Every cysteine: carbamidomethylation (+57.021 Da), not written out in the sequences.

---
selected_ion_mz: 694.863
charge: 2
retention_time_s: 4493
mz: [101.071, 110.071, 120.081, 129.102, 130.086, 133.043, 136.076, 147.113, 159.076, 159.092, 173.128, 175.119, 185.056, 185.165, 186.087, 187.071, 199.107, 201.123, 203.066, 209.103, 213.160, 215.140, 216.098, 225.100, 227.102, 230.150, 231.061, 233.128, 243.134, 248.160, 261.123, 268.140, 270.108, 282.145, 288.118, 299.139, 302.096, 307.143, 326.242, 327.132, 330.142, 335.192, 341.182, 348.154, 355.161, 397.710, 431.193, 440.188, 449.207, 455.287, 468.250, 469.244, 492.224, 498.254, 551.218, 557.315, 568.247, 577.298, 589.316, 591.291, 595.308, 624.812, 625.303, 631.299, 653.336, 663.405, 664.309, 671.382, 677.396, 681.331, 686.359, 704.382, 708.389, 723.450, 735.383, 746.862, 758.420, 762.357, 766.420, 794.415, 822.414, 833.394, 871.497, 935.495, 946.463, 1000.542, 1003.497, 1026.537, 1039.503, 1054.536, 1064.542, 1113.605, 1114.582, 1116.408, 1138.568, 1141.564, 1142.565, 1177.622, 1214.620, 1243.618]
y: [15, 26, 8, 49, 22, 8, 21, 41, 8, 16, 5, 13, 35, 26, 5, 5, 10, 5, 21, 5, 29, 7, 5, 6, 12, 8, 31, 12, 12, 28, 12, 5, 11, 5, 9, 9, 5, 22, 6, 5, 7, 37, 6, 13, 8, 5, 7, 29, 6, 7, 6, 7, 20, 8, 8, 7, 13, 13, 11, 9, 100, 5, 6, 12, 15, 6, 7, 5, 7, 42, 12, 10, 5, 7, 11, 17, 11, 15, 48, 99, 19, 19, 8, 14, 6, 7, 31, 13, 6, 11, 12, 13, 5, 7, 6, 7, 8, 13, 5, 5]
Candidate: [-17.0265]-QRGDQLIPYSTK, 99%
Modifications: cyclisation to pyroglutamate on the N-terminus | Chemical formula: C61H97N17O20 | Calculated monoisotopic mass: 1387.7096 Da | Explained intensity: 46% | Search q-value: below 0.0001 | Neutral mass: 1387.711 Da | Order not fixed by the main ion series: Q1-R2, G3-D4
Peak annotations: 101.071: imm(Q), 129.102: y1-H2O, 130.086: y1-NH3, 136.076: imm(Y), 147.113: y1, 230.150: y2-H2O, 248.160: y2, 268.140: b2, 330.142: int. PYS-H2O, 335.192: y3, 348.154: int. PYS, 397.710: b7^2, 440.188: b4, 498.254: y4, 551.218: b5-NH3, 568.247: b5, 577.298: y5-H2O, 595.308: y5, 653.336: a6, 664.309: b6-NH3, 681.331: b6, 708.389: y6, 766.420: a7, 794.415: b7, 1026.537: a9, 1054.536: b9, 1141.564: b10, 1142.565: b10 13C

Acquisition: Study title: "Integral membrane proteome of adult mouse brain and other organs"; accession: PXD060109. This sample is of Mus musculus origin. Conditions of this sample: genotype: wild type; material: kidney; extract: integral membrane fraction (carbonate-extracted); time: adult. The peptides result from digestion with trypsin.